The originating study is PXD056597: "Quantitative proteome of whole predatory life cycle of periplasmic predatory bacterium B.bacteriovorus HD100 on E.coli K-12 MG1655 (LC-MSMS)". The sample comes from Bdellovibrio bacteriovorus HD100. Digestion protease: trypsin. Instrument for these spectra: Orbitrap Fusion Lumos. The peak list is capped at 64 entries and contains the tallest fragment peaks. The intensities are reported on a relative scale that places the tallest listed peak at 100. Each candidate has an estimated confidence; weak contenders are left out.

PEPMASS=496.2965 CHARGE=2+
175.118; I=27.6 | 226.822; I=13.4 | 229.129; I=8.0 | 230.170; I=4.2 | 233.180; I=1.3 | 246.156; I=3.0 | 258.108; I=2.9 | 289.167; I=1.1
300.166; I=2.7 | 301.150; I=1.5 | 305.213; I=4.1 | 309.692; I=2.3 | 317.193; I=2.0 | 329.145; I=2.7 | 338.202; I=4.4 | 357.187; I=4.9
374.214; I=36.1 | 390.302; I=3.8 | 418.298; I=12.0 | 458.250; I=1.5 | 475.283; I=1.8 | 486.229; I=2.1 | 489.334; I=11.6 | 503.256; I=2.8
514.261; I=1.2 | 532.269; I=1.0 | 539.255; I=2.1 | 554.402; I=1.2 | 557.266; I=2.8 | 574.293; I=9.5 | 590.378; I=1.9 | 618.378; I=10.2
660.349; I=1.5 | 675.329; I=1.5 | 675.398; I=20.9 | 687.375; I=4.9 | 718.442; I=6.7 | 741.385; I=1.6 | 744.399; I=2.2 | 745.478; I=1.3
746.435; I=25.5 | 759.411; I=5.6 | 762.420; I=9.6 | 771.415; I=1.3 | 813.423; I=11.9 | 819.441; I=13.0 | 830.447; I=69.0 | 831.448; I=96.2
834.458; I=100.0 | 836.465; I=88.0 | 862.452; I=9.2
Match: (+304.21)-LAEGAAR
Assignment confidence: 99%
Mass error: +0.2 ppm
Explained intensity: 31%
Bond coverage: 6 of 6
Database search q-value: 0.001
Organism: Bdellovibrio bacteriovorus
Measured neutral mass: 990.578 Da
Residues whose order the peaks leave open: none
Identified fragments: 175.118 is y1+; 229.129 is y2-NH3+; 246.156 is y2+; 258.108 is internal AEG; 300.166 is y3-NH3+; 305.213 is tag ion; 317.193 is y3+; 329.145 is internal AEGA; 357.187 is y4-NH3+; 374.214 is y4+; 390.302 is a1+; 418.298 is b1+; 486.229 is y5-NH3+; 489.334 is b2+; 503.256 is y5+; 557.266 is y6-NH3+; 574.293 is y6+; 590.378 is a3+; 618.378 is b3+; 675.398 is b4+; 718.442 is a5+; 746.435 is b5+